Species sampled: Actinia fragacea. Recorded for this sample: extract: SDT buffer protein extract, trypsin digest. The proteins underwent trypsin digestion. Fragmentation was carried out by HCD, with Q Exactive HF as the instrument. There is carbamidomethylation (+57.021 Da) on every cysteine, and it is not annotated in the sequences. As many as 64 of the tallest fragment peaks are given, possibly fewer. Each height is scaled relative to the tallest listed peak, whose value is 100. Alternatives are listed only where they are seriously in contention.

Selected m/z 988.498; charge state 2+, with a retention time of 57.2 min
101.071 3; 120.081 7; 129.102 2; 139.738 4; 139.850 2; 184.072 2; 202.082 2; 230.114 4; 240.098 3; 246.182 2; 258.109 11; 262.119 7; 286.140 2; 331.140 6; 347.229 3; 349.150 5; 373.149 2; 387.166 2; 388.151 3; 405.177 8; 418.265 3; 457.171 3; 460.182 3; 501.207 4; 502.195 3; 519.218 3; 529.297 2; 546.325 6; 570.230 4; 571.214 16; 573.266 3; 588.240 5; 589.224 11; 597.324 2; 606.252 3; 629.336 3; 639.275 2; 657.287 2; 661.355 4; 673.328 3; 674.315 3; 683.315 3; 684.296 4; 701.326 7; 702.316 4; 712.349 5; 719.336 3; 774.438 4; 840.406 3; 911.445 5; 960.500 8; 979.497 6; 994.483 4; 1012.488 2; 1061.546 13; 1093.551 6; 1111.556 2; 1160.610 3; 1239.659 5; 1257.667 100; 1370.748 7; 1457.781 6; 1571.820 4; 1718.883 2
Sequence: QEFNSLPVTGELDQATVK (probable, 90%)
Modifications: none | Share of listed intensity explained: 78% | Cleavages seen: 14 of 17 | Measured neutral mass: 1974.981 Da | Termini: one end was not made by the enzyme
Assignments: 246.182 y2 | 347.229 y3 | 418.265 y4 | 546.325 y5 | 661.355 y6 | 774.438 y7 | 960.500 y9 | 1061.546 y10 | 1160.610 y11 | 1257.667 y12 | 629.336 y12^2 | 1370.748 y13 | 1457.781 y14 | 1571.820 y15 | 1718.883 y16 | 258.109 b2 | 405.177 b3 | 519.218 b4 | 606.252 b5 | 719.336 b6 | 129.102 y1-18 | 529.297 y5-17 | 1239.659 y12-18 | 240.098 b2-18 | 387.166 b3-18 | 388.151 b3-17 | 501.207 b4-18 | 502.195 b4-17 | 588.240 b5-18 | 589.224 b5-17 | 701.326 b6-18 | 702.316 b6-17 | 101.071 a1 | 230.114 a2 | 979.497 p-18^2 | 184.072 internal NS-18 | 202.082 internal NS | 262.119 internal FN | 331.140 internal FNS-18 | 349.150 internal FNS | 597.324 internal PVTGEL | 120.081 Imm-F